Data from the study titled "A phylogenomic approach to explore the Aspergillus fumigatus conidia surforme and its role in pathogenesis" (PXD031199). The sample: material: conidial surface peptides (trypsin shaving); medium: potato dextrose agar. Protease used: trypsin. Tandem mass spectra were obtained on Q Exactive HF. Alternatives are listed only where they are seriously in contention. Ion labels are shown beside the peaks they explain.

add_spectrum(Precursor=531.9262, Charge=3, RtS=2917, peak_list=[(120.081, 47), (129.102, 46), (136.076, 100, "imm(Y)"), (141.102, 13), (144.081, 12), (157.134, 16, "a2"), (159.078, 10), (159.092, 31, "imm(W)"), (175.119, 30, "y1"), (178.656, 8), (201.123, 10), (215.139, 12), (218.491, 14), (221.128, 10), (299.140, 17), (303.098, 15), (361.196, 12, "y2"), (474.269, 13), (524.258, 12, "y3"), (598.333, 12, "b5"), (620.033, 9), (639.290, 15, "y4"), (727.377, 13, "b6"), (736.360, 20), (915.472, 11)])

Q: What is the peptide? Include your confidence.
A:
1. AIRQEEIDDYWR (0.99)